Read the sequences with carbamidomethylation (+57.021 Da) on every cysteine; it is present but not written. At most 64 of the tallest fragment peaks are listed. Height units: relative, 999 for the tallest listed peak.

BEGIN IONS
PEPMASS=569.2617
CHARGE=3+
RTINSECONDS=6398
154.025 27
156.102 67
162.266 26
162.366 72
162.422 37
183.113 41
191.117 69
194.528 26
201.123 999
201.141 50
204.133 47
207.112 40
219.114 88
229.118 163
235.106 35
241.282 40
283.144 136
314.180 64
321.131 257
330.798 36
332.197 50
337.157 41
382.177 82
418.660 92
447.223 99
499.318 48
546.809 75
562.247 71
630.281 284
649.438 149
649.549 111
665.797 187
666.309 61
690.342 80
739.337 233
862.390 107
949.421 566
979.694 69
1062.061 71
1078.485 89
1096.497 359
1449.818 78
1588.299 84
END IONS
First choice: DIFAYFSGDKDDQGK (prob. 0.99)
Molecular formula: C76H108N18O27
Monoisotopic mass: 1704.7631 Da
Precursor error: +0.1 ppm
Matched intensity: 69%
Order not shown by the fragments: D1-I2, G8-D9, G14-K15
Identified fragments: {"internal FA-28": 191.117, "a2": 201.123, "y2": 204.133, "internal AY-28": 207.112, "internal FA": 219.114, "b2": 229.118, "internal AY": 235.106, "y3-18": 314.180, "y3": 332.197, "y6-17^2+": 337.157, "internal FAY": 382.177, "b4": 447.223, "y5": 562.247, "b11^2+": 630.281, "y12^2+": 665.797, "y6": 690.342, "y13^2+": 739.337, "y8": 862.390, "y9": 949.421, "y10-18": 1078.485, "y10": 1096.497}

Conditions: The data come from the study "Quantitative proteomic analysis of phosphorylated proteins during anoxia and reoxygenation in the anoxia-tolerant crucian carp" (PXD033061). The sample under study is from Carassius carassius. Sample conditions: material: brain; extract: phosphopeptides (TiO2 enrichment). Protease: trypsin. Note that the instrument was Q Exactive.